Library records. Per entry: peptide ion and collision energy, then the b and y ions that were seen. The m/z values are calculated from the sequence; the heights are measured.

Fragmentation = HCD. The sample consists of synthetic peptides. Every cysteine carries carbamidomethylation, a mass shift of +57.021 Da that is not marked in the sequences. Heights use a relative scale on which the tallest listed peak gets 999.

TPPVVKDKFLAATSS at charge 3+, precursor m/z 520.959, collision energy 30
- 106.050 | 769 y1
- 193.082 | 999 y2
- 199.108 | 939 b2
- 294.130 | 100 y3
- 296.160 | 70 b3
- 365.167 | 20 y4
- 395.229 | 110 b4
- 433.261 | 40 b8^2
- 494.297 | 100 b5
- 506.795 | 40 b9^2
- 563.337 | 110 b10^2
- 598.856 | 100 b11^2
- 634.374 | 569 b12^2
- 681.885 | 490 y13^2
- 684.898 | 150 b13^2
- 728.414 | 60 b14^2
- 730.411 | 90 y14^2
- 824.451 | 30 y8
- 939.478 | 20 y9
- 1125.667 | 20 b10
- 1166.642 | 30 y11

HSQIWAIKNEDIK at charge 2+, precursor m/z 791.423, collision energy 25
- 225.098 | 333 b2
- 260.197 | 999 y2
- 466.241 | 666 b4
- 661.828 | 666 b11^2
- 722.893 | 666 y12^2
- 836.441 | 333 b7
- 1116.605 | 333 y9
- 1322.649 | 666 b11

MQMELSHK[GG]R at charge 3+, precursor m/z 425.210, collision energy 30
- 175.119 | 430 y1
- 260.106 | 200 b2
- 277.662 | 110 y3^2
- 321.178 | 170 y4^2
- 377.720 | 410 y5^2
- 417.257 | 320 y2
- 442.241 | 320 y6^2
- 507.761 | 909 y7^2
- 554.316 | 490 y3
- 571.790 | 190 y8^2
- 641.348 | 999 y4
- 754.432 | 659 y5
- 883.474 | 500 y6

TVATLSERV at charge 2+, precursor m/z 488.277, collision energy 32
- 201.123 | 300 b2
- 272.160 | 50 b3
- 274.187 | 20 y2
- 373.208 | 10 b4
- 403.230 | 20 y3
- 490.262 | 160 y4
- 603.346 | 140 y5
- 704.394 | 250 y6
- 775.431 | 999 y7
- 874.499 | 20 y8

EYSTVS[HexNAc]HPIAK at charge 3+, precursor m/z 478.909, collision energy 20
- 147.113 | 290 y1
- 218.150 | 300 y2
- 283.176 | 70 y5^2
- 293.113 | 729 b2
- 331.234 | 30 y3
- 380.145 | 80 b3
- 428.232 | 40 y6^2
- 428.287 | 999 y4
- 477.766 | 120 y7^2
- 481.193 | 40 b4
- 528.290 | 140 y8^2
- 565.346 | 460 y5
- 571.806 | 719 y9^2
- 580.261 | 100 b5
- 855.457 | 30 y6

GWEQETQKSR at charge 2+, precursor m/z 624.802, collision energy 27
- 175.119 | 130 y1
- 244.108 | 999 b2
- 262.151 | 270 y2
- 373.151 | 220 b3
- 374.701 | 10 y6^2
- 390.246 | 190 y3
- 438.730 | 330 y7^2
- 501.209 | 80 b4
- 503.252 | 919 y8^2
- 518.305 | 170 y4
- 596.291 | 240 y9^2
- 619.352 | 539 y5
- 630.252 | 120 b5
- 731.299 | 20 b6
- 748.395 | 539 y6
- 876.453 | 739 y7
- 1005.496 | 719 y8
- 1074.485 | 50 b9

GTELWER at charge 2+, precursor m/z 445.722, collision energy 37
- 159.076 | 250 b2
- 175.119 | 789 y1
- 288.119 | 40 b3
- 304.162 | 380 y2
- 490.241 | 999 y3
- 603.325 | 789 y4
- 732.367 | 599 y5

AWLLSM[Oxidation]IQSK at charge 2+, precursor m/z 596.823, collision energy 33
- 147.113 | 30 y1
- 234.145 | 70 y2
- 258.124 | 999 b2
- 362.203 | 130 y3
- 371.208 | 200 b3
- 468.265 | 10 y8^2
- 475.287 | 110 y4
- 484.292 | 10 b4
- 622.323 | 50 y5
- 709.355 | 370 y6
- 822.439 | 360 y7
- 935.523 | 340 y8

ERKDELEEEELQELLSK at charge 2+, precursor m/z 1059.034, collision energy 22
- 147.113 | 42 y1
- 234.145 | 229 y2
- 286.151 | 125 b2
- 347.229 | 291 y3
- 414.246 | 156 b3
- 460.313 | 312 y4
- 529.273 | 395 b4
- 589.356 | 177 y5
- 658.315 | 104 b5
- 829.381 | 208 b13^2
- 830.498 | 156 y7
- 885.923 | 448 b14^2
- 900.442 | 208 b7
- 942.465 | 999 b15^2
- 959.541 | 125 y8
- 985.981 | 687 b16^2
- 994.513 | 468 y16^2
- 1029.485 | 114 b8
- 1088.583 | 104 y9
- 1158.527 | 146 b9
- 1217.626 | 114 y10
- 1287.570 | 125 b10
- 1459.753 | 94 y12
- 1588.795 | 125 y13
- 1770.839 | 104 b14
- 1883.923 | 104 b15